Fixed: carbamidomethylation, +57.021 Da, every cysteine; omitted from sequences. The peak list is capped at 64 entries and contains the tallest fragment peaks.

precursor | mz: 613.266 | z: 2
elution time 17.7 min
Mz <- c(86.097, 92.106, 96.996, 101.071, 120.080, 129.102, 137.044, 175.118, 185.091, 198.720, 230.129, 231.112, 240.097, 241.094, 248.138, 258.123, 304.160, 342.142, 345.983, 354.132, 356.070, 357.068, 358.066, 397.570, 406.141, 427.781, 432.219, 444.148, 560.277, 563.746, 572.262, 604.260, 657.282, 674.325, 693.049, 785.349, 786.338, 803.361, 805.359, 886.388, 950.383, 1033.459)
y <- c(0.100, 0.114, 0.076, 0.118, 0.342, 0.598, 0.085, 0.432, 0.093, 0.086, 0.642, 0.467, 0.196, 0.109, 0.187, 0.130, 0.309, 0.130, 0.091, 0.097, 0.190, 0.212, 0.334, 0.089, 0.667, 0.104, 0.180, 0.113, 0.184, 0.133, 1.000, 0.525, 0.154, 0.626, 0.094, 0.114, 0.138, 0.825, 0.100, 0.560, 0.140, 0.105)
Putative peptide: QFM[Oxidation]ENQQER, very high
Calculated monoisotopic mass: 1224.5193 Da | Backbone bonds with an ion: 6 of 8 | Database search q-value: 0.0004 | Protein match: SLK (MEDL_49682, A0A8S3U181) | Location: 967-975 | Taxon: Mytilus edulis | Observed mass: 1224.517 Da | Order not fixed by the main ion series: Q1-M3
What each peak is: y1 at 175.118 | y2 at 304.160 | y3 at 432.219 | y4 at 560.277 | y5 at 674.325 | y6 at 803.361 | y6-18 at 785.349 | y6-17 at 786.338 | b2-18 at 258.123 | b3-17 at 406.141 | a1 at 101.071 | a2 at 248.138 | parent-18^2 at 604.260 | immonium F at 120.080

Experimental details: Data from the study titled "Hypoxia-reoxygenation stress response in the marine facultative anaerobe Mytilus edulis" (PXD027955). The biological source of the sample is Mytilus edulis. Recorded for this sample: material: digestive gland mitochondria; extract: phosphoprotein enrichment; treatment: normoxic control. Digestion protease: trypsin. Source instrument: Q Exactive.